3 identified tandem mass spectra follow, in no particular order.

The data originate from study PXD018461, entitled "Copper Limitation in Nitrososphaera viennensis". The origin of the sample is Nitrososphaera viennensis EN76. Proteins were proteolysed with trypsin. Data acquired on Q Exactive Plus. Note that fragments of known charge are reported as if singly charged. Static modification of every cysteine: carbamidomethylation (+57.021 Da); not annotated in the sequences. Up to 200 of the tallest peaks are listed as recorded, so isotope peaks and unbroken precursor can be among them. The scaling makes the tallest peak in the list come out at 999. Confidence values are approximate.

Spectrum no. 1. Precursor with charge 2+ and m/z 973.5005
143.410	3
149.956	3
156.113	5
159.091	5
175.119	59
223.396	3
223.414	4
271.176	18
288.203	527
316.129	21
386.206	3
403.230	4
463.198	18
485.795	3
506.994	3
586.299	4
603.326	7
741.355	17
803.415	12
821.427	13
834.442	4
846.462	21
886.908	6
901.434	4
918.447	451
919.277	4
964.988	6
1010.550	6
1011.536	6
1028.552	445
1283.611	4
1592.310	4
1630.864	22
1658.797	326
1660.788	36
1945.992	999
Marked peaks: 1945.992 -> precursor | 288.203 -> y2 | 918.447 -> b7 | 1028.552 -> y9 | 1658.797 -> b14 | 175.119 -> y1 | 1630.864 -> y14 | 316.129 -> b2 | 271.176 -> y2-17 | 463.198 -> b3 | 803.415 -> b6 | 1010.550 -> y9-18 | 964.988 -> precursor-17(2+) | 159.091 -> W immonium | 403.230 -> y3 | 1283.611 -> b11 | 834.442 -> y7 | 386.206 -> y3-17
Match: WEFLARDPPGNIFDIR
Chance of being right: 0.90
Other possibilities: none close
Protein match: Ammonia monooxygenase subunit B (amoB, A0A060HVN7)
Taxon: Nitrososphaera viennensis
Neutral mass: 1944.986 Da

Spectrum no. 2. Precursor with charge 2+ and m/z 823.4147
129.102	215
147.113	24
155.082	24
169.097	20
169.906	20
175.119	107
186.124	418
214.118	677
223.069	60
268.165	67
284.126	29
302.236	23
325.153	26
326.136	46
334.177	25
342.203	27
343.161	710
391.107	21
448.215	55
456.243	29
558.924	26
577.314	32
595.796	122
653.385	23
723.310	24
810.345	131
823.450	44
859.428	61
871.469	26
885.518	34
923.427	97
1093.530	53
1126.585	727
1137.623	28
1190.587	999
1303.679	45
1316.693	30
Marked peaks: 1190.587 -> y12 | 1126.585 -> y12-64 | 343.161 -> b3 | 214.118 -> b2 | 186.124 -> a2 | 810.345 -> y8 | 595.796 -> y12(2+) | 175.119 -> y1 | 923.427 -> y9 | 268.165 -> internal-LPG | 859.428 -> y9-64 | 448.215 -> y4 | 1093.530 -> y11 | 326.136 -> b3-17 | 1303.679 -> y13 | 456.243 -> b4 | 342.203 -> internal-VEL | 325.153 -> b3-18 | 723.310 -> y7 | 155.082 -> internal-PG
Match: NVELPGILSGM[Oxidation]AGSER
Chance of being right: 0.99
Other possibilities: none close
Protein match: ABC efflux transporter, ATP-binding protein (NVIE_028580, A0A060HVQ3)
Taxon: Nitrososphaera viennensis
Neutral mass: 1644.815 Da

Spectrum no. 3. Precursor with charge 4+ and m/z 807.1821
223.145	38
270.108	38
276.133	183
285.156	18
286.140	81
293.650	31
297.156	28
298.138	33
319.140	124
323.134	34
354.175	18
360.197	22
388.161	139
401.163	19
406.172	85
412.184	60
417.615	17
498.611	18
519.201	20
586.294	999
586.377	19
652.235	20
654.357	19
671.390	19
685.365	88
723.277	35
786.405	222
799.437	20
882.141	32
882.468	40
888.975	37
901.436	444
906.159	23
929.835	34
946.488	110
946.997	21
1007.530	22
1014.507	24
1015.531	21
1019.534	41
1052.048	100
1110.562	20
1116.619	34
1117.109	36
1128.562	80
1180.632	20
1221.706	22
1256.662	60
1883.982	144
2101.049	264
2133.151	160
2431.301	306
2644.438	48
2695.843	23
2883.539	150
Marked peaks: 2431.301 -> y22 | 2133.151 -> y19 | 2883.539 -> y27 | 946.488 -> y17(2+) | 286.140 -> b3 | 2644.438 -> y24 | 882.468 -> y24(3+) M+1 | 270.108 -> internal-DGP | 888.975 -> y16(2+) | 1116.619 -> y20(2+) | 882.141 -> y24(3+) | 297.156 -> internal-GPAA | 946.997 -> y17(2+) M+1 | 1180.632 -> y21(2+) | 671.390 -> y6 | 654.357 -> y6-17 | 285.156 -> internal-ANV | 354.175 -> internal-PAAN
Match: VADGPAANVAQVLKDTGAEMLLNYLPVGSRR
Chance of being right: 0.90
Other possibilities: none close
Protein match: Myo-inositol-1-phosphate synthase (ino, A0A060HMU4)
Taxon: Nitrososphaera viennensis
Neutral mass: 3224.699 Da